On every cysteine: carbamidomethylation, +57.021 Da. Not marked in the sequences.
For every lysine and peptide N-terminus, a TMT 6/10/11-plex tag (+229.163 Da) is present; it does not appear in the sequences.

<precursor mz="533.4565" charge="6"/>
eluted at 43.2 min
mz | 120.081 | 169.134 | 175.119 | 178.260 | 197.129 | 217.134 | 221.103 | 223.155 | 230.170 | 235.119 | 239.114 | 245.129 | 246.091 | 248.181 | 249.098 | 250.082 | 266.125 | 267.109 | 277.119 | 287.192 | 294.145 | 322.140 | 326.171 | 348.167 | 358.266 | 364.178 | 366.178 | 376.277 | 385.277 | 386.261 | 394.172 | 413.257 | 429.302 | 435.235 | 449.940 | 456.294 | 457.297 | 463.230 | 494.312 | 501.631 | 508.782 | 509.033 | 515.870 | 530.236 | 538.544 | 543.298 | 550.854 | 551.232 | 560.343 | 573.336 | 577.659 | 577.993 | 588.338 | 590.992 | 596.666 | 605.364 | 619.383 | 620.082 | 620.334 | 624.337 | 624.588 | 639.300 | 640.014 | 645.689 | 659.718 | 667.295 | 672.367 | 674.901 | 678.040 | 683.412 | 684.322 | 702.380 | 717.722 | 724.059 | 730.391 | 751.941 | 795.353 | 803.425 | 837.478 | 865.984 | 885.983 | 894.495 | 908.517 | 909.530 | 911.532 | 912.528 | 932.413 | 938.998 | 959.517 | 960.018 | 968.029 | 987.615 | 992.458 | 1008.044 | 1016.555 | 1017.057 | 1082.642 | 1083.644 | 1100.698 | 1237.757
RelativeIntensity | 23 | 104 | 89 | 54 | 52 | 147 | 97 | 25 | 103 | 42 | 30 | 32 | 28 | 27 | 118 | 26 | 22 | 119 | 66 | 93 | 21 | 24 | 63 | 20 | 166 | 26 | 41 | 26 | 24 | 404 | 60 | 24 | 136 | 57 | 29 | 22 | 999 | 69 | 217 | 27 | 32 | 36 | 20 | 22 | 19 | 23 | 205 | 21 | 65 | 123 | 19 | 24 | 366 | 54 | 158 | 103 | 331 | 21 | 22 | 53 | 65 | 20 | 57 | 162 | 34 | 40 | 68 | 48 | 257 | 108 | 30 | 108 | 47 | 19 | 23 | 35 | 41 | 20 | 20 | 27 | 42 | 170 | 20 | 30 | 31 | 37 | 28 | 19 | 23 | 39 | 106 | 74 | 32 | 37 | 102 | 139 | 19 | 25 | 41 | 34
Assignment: GVAMNPVEHPFGGGNHQHIGKPSTIR (99%)
Modifications: only the fixed ones
Formula: C135[13C]8H225N41[15N]2O38S
Calculated mass: 3194.6925 Da
Error: +0.9 ppm
Share of listed intensity explained: 78%
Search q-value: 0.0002
Precursor neutral mass: 3194.695 Da
What each peak is: 120.081 = immonium F, 169.134 = internal PV-CO, 175.119 = y1, 197.129 = internal PV, 217.134 = internal PF-CO, 230.170 = tag ion, 235.119 = internal HP, 239.114 = internal EH-CO, 245.129 = internal PF, 246.091 = internal MN, 249.098 = internal EH-H2O, 266.125 = internal HQ, 267.109 = internal EH, 287.192 = b1, 326.171 = internal PVE, 348.167 = internal VEH-H2O, 358.266 = a2, 366.178 = internal VEH, 386.261 = b2, 413.257 = y9³⁺, 429.302 = a3, 457.297 = b3, 463.230 = internal PVEH, 494.312 = y7²⁺, 501.631 = y11³⁺, 530.236 = internal PFGGGN, 550.854 = y8²⁺, 560.343 = a4, 573.336 = y5, 577.659 = y14³⁺, 577.993 = y14³⁺ M+1, 588.338 = b4, 596.666 = y15³⁺, 619.383 = y9²⁺, 645.689 = y16³⁺, 674.901 = y10-NH3²⁺, 678.040 = y17³⁺, 683.412 = y10²⁺, 702.380 = b5, 751.941 = y11²⁺, 837.478 = y13²⁺, 865.984 = y14²⁺, 885.983 = y15-NH3²⁺, 894.495 = y15²⁺, 959.517 = y16-NH3²⁺, 960.018 = y16-NH3²⁺ M+1, 968.029 = y16²⁺, 987.615 = y7, 1008.044 = y17-NH3²⁺, 1016.555 = y17²⁺, 1017.057 = y17²⁺ M+1, 1100.698 = y8, 1237.757 = y9

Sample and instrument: In terms of species, the sample is from Cricetulus griseus. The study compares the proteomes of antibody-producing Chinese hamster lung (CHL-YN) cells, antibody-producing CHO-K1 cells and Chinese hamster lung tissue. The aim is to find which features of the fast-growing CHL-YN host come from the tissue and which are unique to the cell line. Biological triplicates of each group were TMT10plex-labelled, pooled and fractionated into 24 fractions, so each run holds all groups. Sample details: tmt channels: CHO-K1-IgG cells, CHL-YN-IgG cells, lung tissue (triplicates); fraction: 12. Proteolysis: trypsin. Spectra were acquired by HCD fragmentation; the instrument was Orbitrap Fusion Lumos.